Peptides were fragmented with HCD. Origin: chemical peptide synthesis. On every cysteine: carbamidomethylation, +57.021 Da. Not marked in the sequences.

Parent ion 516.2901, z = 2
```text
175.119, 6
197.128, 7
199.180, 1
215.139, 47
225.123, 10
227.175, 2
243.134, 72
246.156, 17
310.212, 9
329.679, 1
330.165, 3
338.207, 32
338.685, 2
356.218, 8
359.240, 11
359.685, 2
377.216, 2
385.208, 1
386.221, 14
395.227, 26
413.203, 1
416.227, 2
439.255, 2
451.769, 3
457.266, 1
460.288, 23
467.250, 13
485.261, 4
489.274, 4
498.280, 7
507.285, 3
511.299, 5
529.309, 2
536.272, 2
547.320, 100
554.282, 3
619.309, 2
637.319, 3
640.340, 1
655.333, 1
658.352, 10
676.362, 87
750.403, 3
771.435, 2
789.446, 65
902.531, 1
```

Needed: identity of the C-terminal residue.
Arginine, written R.

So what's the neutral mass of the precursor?
Neutral mass: 1030.566 Da; formula: (m/z − 1.00728) × 2.

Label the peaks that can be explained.
175.119 y1 | 199.180 LL-CO internal | 215.139 a2 | 225.123 b2-H2O | 227.175 LL internal | 243.134 b2 | 246.156 y2 | 329.679 y6-H2O^2+ | 330.165 LES internal | 338.207 b3-H2O | 338.685 y6^2+ | 356.218 b3 | 359.240 y3 | 386.221 y7-H2O^2+ | 395.227 y7^2+ | 451.769 y8^2+ | 457.266 a4 | 460.288 y4 | 467.250 b4-H2O | 485.261 b4 | 507.285 precursor-H2O^2+ | 529.309 y5-H2O | 547.320 y5 | 554.282 b5-H2O | 655.333 b6-H2O | 658.352 y6-H2O | 676.362 y6 | 771.435 y7-H2O | 789.446 y7 | 902.531 y8

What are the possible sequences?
{"ELLESTIAR": "99%"}

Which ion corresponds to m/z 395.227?
For m/z 395.227, the assignment is y7^2+: the last 7 residues (LESTIAR), charge 2+.

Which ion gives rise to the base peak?
The m/z 547.320 peak is y5, meaning the last 5 residues (STIAR), charge 1+.